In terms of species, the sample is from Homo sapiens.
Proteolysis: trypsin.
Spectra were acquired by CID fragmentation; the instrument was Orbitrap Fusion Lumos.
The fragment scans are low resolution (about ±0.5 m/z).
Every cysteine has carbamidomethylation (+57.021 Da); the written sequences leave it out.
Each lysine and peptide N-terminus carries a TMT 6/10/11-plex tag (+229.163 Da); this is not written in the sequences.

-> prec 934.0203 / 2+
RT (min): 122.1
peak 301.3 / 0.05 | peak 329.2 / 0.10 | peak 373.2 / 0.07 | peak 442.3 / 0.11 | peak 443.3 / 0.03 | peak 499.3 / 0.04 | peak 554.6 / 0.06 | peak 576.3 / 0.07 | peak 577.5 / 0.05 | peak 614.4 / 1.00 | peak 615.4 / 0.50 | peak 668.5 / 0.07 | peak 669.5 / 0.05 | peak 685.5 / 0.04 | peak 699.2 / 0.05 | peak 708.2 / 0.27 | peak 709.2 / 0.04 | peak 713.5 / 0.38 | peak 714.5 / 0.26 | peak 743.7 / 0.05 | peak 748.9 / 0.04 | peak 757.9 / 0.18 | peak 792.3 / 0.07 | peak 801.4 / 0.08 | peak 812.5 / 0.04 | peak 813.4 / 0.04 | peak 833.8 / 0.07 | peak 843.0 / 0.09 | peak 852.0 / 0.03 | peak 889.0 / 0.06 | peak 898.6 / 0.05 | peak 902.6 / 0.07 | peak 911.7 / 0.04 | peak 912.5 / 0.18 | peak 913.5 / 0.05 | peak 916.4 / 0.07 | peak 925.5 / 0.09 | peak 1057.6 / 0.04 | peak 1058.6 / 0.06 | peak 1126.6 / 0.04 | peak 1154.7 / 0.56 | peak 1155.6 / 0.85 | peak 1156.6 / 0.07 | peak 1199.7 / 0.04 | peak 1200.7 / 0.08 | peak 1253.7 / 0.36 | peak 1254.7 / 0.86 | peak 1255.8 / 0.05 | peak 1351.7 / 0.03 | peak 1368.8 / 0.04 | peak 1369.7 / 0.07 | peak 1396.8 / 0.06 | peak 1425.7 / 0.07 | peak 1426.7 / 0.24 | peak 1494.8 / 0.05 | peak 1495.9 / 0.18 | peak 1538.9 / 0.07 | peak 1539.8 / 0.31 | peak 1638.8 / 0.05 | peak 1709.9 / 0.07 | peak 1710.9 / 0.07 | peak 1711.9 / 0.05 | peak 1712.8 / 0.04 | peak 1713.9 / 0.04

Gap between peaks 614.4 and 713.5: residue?
A gap of 99.1 fits valine (V), residue mass 99.1.

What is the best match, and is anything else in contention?
VLGDVPGACTPVVPTR
Est. probability: 0.99

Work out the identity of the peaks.
614.4  b4
1154.7  y11
615.4  b4 iso1
713.5  b5
1253.7  y12
912.5  y8-NH3
442.3  b2
329.2  b1
1425.7  y14
668.5  y6
1538.9  y15
373.2  y3
301.3  a1
913.5  y8-NH3 iso1
1494.8  b13
685.5  a5
499.3  b3
1199.7  b10
1368.8  y13
1057.6  y10
1351.7  y13-NH3
443.3  b2 iso1

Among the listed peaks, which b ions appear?
b1, b2, b3, b4, b5, b10 and b13.

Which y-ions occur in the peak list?
y3, y6, y10, y11, y12, y13, y14 and y15.